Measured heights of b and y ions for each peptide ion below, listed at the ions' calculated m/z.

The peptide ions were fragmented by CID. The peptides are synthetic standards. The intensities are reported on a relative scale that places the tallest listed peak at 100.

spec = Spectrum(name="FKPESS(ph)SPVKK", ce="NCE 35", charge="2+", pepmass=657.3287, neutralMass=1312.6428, msms={275.208: (3, "y2"), 276.171: (39, "b2"), 373.223: (3, "b3"), 374.276: (1, "y3"), 471.329: (26, "y4"), 502.266: (5, "b4"), 519.747: (52, "y9++"), 558.361: (11, "y5"), 583.794: (9, "y10++"), 589.298: (3, "b5"), 725.359: (4, "y6"), 756.296: (2, "b6"), 812.391: (12, "y7"), 843.328: (2, "b7"), 940.381: (45, "b8"), 941.434: (26, "y8"), 1038.487: (100, "y9"), 1039.450: (44, "b9"), 1166.582: (3, "y10"), 1167.545: (8, "b10")})

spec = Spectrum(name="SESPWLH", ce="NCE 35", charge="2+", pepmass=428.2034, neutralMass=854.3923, msms={156.077: (1, "y1"), 217.082: (61, "b2"), 269.161: (1, "y2"), 276.650: (2, "y4++"), 304.114: (19, "b3"), 320.166: (7, "y5++"), 384.687: (2, "y6++"), 455.240: (2, "y3"), 552.293: (29, "y4"), 639.325: (100, "y5"), 700.330: (2, "b6")})

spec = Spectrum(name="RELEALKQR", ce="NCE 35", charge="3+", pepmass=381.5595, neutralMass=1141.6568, msms={175.119: (8, "y1"), 216.140: (9, "y3++"), 264.642: (3, "b4++"), 272.682: (17, "y4++"), 286.151: (12, "b2"), 300.161: (3, "b5++"), 303.178: (50, "y2"), 308.200: (100, "y5++"), 372.722: (8, "y6++"), 399.235: (16, "b3"), 429.264: (7, "y7++"), 431.272: (74, "y3"), 484.780: (6, "b8++"), 493.785: (8, "y8++"), 528.278: (62, "b4"), 544.357: (15, "y4"), 599.315: (49, "b5"), 615.394: (9, "y5"), 712.399: (20, "b6"), 840.494: (2, "b7")})

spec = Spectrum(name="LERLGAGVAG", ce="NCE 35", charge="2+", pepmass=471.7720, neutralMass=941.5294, msms={147.076: (17, "y2"), 243.134: (5, "b2"), 246.145: (3, "y3"), 285.174: (2, "b5++"), 303.166: (3, "y4"), 349.203: (1, "b7++"), 374.203: (3, "y5"), 398.737: (40, "b8++"), 399.235: (32, "b3"), 415.230: (2, "y9++"), 431.225: (3, "y6"), 434.256: (100, "b9++"), 512.319: (6, "b4"), 544.309: (3, "y7"), 569.341: (5, "b5"), 640.378: (9, "b6"), 697.399: (7, "b7"), 700.410: (9, "y8"), 796.468: (76, "b8")})

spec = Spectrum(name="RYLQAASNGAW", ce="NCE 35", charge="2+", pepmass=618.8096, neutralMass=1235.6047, msms={205.097: (22, "y1"), 276.134: (4, "y2"), 320.172: (2, "b2"), 333.156: (4, "y3"), 433.256: (10, "b3"), 447.199: (5, "y4"), 452.735: (2, "b8++"), 481.246: (33, "b9++"), 516.765: (33, "b10++"), 534.231: (30, "y5"), 561.314: (18, "b4"), 605.268: (10, "y6"), 632.352: (17, "b5"), 676.305: (13, "y7"), 703.389: (51, "b6"), 790.421: (16, "b7"), 804.363: (9, "y8"), 904.464: (14, "b8"), 917.448: (2, "y9"), 961.485: (9, "b9"), 1032.522: (100, "b10")})

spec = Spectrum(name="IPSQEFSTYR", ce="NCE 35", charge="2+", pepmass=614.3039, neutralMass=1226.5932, msms={211.144: (2, "b2"), 338.182: (2, "y2"), 426.235: (1, "b4"), 439.230: (3, "y3"), 465.719: (1, "y7++"), 509.235: (2, "y8++"), 526.262: (8, "y4"), 555.277: (3, "b5"), 557.762: (100, "y9++"), 673.330: (13, "y5"), 802.373: (13, "y6"), 930.432: (6, "y7"), 1017.464: (16, "y8"), 1114.516: (4, "y9")})

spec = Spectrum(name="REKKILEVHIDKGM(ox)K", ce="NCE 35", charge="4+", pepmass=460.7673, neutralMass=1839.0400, msms={147.113: (5, "y1"), 198.769: (5, "y5+++"), 207.627: (5, "b3++"), 240.136: (5, "y4++"), 271.674: (74, "b4++"), 286.151: (36, "b2"), 294.148: (5, "y2"), 297.649: (3, "y5++"), 328.216: (54, "b5++"), 332.878: (3, "b8+++"), 351.170: (15, "y3"), 354.191: (31, "y6++"), 358.187: (5, "y9+++"), 378.565: (41, "b9+++"), 384.758: (21, "b6++"), 395.881: (8, "y10+++"), 414.246: (56, "b3"), 416.259: (15, "b10+++"), 422.721: (23, "y7++"), 433.576: (15, "y11+++"), 449.279: (97, "b7++"), 454.602: (31, "b11+++"), 472.255: (38, "y8++"), 476.274: (28, "y12+++"), 479.265: (21, "y4"), 497.300: (21, "b12+++"), 498.814: (18, "b8++"), 516.307: (8, "b13+++"), 518.973: (79, "y13+++"), 536.776: (31, "y9++"), 542.341: (26, "b4"), 561.987: (28, "y14+++"), 565.319: (28, "b14+++"), 567.343: (100, "b9++"), 593.318: (85, "y10++"), 594.292: (54, "y5"), 623.885: (10, "b10++"), 649.860: (82, "y11++"), 655.425: (8, "b5"), 681.399: (21, "b11++"), 707.376: (23, "y6"), 713.908: (10, "y12++"), 844.435: (5, "y7")})

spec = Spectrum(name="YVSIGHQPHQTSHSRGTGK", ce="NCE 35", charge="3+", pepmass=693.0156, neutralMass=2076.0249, msms={263.139: (8, "b2"), 350.171: (5, "b3"), 371.701: (2, "y7++"), 415.217: (1, "y8++"), 463.255: (1, "b4"), 465.741: (2, "y9++"), 510.257: (2, "b9++"), 520.277: (8, "b5"), 529.771: (3, "y10++"), 574.286: (7, "b10++"), 598.300: (3, "y11++"), 605.337: (49, "y6"), 624.810: (3, "b11++"), 646.826: (22, "y12++"), 657.336: (9, "b6"), 668.326: (3, "b12++"), 710.856: (5, "y13++"), 736.855: (1, "b13++"), 742.395: (3, "y7"), 779.385: (17, "y14++"), 780.371: (3, "b14++"), 785.394: (6, "b7"), 807.896: (58, "y15++"), 829.427: (4, "y8"), 858.422: (1, "b15++"), 864.438: (18, "y16++"), 882.447: (1, "b8"), 886.932: (2, "b16++"), 907.954: (100, "y17++"), 930.475: (6, "y9"), 957.488: (3, "y18++"), 965.967: (1, "b18++"), 1019.506: (3, "b9"), 1058.534: (3, "y10"), 1292.645: (4, "y12")})

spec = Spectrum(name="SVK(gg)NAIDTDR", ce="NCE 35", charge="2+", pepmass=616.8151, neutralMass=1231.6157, msms={175.119: (1, "y1"), 290.146: (2, "y2"), 391.194: (14, "y3"), 429.246: (22, "b3"), 506.221: (29, "y4"), 523.765: (100, "y8++"), 543.289: (4, "b4"), 573.299: (3, "y9++"), 690.342: (15, "y6"), 727.410: (10, "b6"), 804.385: (44, "y7"), 842.437: (6, "b7"), 943.484: (1, "b8"), 1046.522: (7, "y8"), 1058.511: (2, "b9")})

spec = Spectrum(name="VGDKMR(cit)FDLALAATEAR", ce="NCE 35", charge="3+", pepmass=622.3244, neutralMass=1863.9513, msms={246.156: (19, "y2"), 344.676: (1, "b6++"), 366.206: (7, "y7++"), 375.199: (32, "y3"), 400.219: (4, "b4"), 401.725: (2, "y8++"), 458.267: (5, "y9++"), 475.724: (3, "b8++"), 476.246: (64, "y4"), 531.260: (5, "b5"), 532.266: (14, "b9++"), 547.283: (100, "y5"), 567.784: (39, "b10++"), 589.314: (9, "y11++"), 618.321: (23, "y6"), 659.845: (91, "b12++"), 667.857: (2, "y12++"), 688.345: (9, "b6"), 695.363: (68, "b13++"), 731.405: (32, "y7"), 733.377: (1, "y13++"), 745.887: (46, "b14++"), 797.424: (1, "y14++"), 802.442: (22, "y8"), 810.409: (30, "b15++"), 835.413: (3, "b7"), 845.927: (14, "b16++"), 883.449: (2, "y16++"), 915.526: (1, "y9"), 950.440: (2, "b8"), 1030.553: (2, "y10"), 1063.524: (3, "b9"), 1134.561: (10, "b10")})

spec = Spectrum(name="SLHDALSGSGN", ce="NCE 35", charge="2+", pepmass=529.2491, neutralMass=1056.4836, msms={190.082: (18, "y2"), 201.123: (2, "b2"), 277.114: (11, "y3"), 319.169: (3, "b6++"), 334.136: (21, "y4"), 338.182: (4, "b3"), 421.168: (100, "y5"), 429.191: (5, "y9++"), 434.712: (7, "b9++"), 453.209: (7, "b4"), 463.222: (9, "b10++"), 485.733: (2, "y10++"), 524.246: (4, "b5"), 605.289: (3, "y7"), 637.330: (100, "b6"), 720.316: (3, "y8"), 724.362: (40, "b7"), 781.384: (19, "b8"), 857.375: (5, "y9"), 868.416: (51, "b9"), 925.437: (45, "b10")})

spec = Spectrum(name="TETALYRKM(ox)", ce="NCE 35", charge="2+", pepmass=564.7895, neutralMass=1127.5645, msms={166.053: (5, "y1"), 231.098: (17, "b2"), 294.148: (5, "y2"), 332.145: (9, "b3"), 363.702: (5, "y5++"), 399.221: (7, "y6++"), 403.182: (7, "b4"), 418.219: (12, "b7++"), 450.249: (100, "y3"), 482.267: (6, "b8++"), 514.266: (10, "y8++"), 516.266: (8, "b5"), 613.313: (48, "y4"), 679.330: (1, "b6"), 726.397: (28, "y5"), 797.434: (20, "y6"), 835.431: (9, "b7"), 898.482: (28, "y7"), 963.526: (17, "b8")})